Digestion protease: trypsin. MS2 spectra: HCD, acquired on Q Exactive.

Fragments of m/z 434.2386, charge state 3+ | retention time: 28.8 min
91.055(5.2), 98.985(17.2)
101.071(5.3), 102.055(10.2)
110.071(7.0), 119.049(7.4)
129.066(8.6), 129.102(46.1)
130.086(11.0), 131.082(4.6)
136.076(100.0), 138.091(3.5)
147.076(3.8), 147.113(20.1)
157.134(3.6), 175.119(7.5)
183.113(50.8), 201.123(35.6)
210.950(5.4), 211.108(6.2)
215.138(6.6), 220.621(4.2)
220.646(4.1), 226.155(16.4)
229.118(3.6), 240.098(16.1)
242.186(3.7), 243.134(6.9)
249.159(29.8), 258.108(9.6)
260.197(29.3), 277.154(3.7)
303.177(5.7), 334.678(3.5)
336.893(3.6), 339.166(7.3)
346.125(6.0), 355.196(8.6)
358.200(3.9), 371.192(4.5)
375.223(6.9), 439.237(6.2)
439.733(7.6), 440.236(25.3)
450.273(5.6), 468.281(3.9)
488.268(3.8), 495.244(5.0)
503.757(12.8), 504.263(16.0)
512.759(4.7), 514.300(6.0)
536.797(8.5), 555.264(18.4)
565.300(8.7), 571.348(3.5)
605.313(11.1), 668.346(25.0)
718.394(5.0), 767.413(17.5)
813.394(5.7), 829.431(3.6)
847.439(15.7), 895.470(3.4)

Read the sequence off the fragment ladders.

Neutral mass 1299.694 Da (precursor m/z 434.2386, 3+).

y series, reading in from the C-terminus, initial value water plus a proton (19.018):
y1 147.113: +128.095 = K
y2 260.197: +113.084 = L/I
y3 375.223: +115.026 = D
y4 504.263: +129.040 = E
y5 605.313: +101.050 = T
y6 718.394: +113.081 = L/I
y7 847.439: +129.045 = E
From: last y ion; to: whole peptide (MH+); difference: 453.26 = a gap, left open

Putting the steps together: {453.26}ELTEDLK. This is not a full sequence. L = Leu or Ile.

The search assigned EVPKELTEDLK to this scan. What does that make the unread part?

453.26 Da is EVPK, whose residues add up to 453.259.
Total: 1299.692 Da calculated, 1299.694 Da from the precursor.

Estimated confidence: 99%
Fragment matches: y1 +K = 147.11, y2 +L = 260.20, y3 +D = 375.22, y4 +E = 504.26, y5 +T = 605.31, y6 +L = 718.39, y7 +E = 847.44, y8++ +K = 488.27, y9++ +P = 536.80, b2 +EV = 229.12, y1-H2O = 129.10, y1-NH3 = 130.09, y2-H2O = 242.19, y3-NH3 = 358.20, y7-H2O = 829.43, b2-H2O = 211.11, b5-H2O = 565.30, a1 = 102.06, a2 = 201.12, internal TED = 346.13, internal PKE = 355.20, internal PKEL = 468.28